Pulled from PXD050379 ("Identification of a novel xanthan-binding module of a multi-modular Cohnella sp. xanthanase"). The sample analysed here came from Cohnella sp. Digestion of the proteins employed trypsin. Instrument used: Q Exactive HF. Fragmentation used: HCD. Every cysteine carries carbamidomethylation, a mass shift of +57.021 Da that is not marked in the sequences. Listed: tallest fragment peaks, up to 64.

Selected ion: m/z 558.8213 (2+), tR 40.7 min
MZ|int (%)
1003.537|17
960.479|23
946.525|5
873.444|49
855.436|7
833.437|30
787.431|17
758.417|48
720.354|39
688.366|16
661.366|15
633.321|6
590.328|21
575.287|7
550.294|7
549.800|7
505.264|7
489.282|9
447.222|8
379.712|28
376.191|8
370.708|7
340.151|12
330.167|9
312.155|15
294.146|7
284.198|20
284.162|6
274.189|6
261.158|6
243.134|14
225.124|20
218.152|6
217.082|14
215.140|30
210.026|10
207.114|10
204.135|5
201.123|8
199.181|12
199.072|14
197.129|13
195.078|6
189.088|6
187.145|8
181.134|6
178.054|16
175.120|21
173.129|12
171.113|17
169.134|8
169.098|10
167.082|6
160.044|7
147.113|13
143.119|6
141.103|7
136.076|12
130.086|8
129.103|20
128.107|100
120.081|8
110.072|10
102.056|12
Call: IGILSQSAEAK
Reliability: strong
Lower-ranked matches: LGILSQSAEAK [very weak]
Mods: none | Bond coverage: 8 of 10 | Measured neutral mass: 1115.628 Da
Ion assignments for the leading candidate: 102.056 (E immonium) | 129.103 (y1-H2O) | 130.086 (y1-NH3) | 143.119 (a2) | 147.113 (y1) | 171.113 (b2) | 201.123 (y2-NH3) | 218.152 (y2) | 284.198 (b3) | 330.167 (y3-NH3) | 505.264 (y5) | 633.321 (y6) | 720.354 (y7) | 833.437 (y8) | 946.525 (y9) | 1003.537 (y10)